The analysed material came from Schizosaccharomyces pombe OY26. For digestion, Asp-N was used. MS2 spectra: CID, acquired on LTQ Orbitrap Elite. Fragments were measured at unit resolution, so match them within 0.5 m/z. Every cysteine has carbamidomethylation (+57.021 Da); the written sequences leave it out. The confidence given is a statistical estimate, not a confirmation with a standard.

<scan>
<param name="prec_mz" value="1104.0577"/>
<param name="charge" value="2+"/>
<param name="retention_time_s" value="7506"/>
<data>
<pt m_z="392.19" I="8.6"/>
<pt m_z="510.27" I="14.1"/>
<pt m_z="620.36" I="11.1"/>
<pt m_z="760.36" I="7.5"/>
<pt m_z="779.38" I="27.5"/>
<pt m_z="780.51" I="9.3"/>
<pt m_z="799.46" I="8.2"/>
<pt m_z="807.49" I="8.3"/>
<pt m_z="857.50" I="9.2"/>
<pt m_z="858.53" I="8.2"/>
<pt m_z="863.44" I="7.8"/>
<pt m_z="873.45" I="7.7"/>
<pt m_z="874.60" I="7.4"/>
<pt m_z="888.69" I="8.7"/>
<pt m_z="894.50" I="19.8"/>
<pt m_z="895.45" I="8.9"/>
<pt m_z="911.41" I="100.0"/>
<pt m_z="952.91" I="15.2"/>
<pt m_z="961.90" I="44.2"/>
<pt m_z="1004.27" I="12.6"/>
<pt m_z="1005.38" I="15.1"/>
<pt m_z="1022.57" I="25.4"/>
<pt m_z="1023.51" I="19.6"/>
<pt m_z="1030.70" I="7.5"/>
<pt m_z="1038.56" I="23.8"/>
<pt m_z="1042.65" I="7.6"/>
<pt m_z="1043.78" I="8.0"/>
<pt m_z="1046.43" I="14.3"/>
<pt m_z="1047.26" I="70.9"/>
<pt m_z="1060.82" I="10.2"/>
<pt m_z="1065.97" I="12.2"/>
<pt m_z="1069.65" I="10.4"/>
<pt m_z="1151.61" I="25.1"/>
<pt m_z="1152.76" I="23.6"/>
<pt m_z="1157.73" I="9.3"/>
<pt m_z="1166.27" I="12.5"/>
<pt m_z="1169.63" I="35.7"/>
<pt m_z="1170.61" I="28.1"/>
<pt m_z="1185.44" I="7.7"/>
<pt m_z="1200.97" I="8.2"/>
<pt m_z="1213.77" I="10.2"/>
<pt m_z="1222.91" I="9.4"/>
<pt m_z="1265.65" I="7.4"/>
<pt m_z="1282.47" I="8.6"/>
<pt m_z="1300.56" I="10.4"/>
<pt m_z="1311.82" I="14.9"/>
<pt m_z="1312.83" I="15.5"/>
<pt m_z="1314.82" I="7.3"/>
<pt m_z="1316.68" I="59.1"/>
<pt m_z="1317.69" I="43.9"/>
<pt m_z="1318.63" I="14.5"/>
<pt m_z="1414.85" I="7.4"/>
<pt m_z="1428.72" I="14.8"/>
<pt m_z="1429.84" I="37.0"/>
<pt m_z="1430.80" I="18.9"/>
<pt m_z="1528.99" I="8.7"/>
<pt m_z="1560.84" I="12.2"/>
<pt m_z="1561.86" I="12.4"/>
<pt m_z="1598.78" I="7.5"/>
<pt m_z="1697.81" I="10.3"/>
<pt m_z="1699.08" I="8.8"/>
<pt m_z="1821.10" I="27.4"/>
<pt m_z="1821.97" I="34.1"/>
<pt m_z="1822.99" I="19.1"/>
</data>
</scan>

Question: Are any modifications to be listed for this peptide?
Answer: No modifications to list.

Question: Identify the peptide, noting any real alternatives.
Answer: {"DGITPYMIFFKDGLVSEKF": "almost certain"}

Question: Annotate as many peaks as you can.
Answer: y4 = 510.27, b7-H2O = 760.36, y7 = 779.38, y7 isotope = 780.51, a8 = 863.44, b8-H2O = 873.45, y8 = 894.50, y8 isotope = 895.45, y15++ = 911.41, y16++ = 961.90, y9 = 1022.57, y9 isotope = 1023.51, b9 = 1038.56, y10-H2O = 1151.61, y10 = 1169.63, y10 isotope = 1170.61, b10 = 1185.44, y11 = 1316.68, y11 isotope = 1317.69, b12 = 1428.72, y12 = 1429.84, y12 isotope = 1430.80, y13 = 1560.84, y13 isotope = 1561.86, b14 = 1598.78, b15 = 1697.81, y15 = 1821.10, y15 isotope = 1821.97

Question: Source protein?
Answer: Translationally-controlled tumor protein homolog (p23fy, Q10344), residues 150 to 168.

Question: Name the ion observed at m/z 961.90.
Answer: The peak at m/z 961.90 is assigned to y16++, which represents the last 16 residues (TPYMIFFKDGLVSEKF), charge 2+.

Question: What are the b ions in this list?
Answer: b9, b10, b12, b14 and b15.

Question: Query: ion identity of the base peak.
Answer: m/z 911.41 is y15++: the last 15 residues (PYMIFFKDGLVSEKF), charge 2+.